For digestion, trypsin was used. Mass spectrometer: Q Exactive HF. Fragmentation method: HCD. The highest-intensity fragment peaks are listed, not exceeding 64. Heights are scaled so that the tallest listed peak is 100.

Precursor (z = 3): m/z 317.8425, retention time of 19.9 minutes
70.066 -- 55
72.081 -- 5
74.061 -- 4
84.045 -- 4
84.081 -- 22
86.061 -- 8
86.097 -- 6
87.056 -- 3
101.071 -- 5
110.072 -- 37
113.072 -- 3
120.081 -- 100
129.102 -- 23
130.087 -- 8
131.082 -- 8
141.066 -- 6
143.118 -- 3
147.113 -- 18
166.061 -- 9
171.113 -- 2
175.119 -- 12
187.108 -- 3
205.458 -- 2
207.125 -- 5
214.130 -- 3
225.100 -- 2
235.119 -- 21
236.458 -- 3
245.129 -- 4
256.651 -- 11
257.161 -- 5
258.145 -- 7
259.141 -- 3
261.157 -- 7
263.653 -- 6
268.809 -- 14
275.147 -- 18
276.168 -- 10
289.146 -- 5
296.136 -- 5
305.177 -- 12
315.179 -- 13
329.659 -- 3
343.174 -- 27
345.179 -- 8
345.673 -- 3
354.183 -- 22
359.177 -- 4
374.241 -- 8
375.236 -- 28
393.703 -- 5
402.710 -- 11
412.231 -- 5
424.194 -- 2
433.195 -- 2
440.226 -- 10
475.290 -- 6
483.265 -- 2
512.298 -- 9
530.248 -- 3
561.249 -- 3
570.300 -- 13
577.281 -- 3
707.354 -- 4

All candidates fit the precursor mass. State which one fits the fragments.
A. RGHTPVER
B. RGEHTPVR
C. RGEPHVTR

Candidate C. b and y ions with a match: 3 for A, 4 for B and 11 for C.

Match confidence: 0.99
What each peak is:
70.07 → imm(P)
72.08 → imm(V)
74.06 → imm(T)
84.05 → imm(E-H2O)
110.07 → imm(H)
175.12 → y1
214.13 → b2
256.65 → y4++
259.14 → y2-NH3
276.17 → y2
289.15 → b5++
305.18 → y5++
315.18 → a3
343.17 → b3
375.24 → y3
412.23 → a4
440.23 → b4
512.30 → y4
577.28 → b5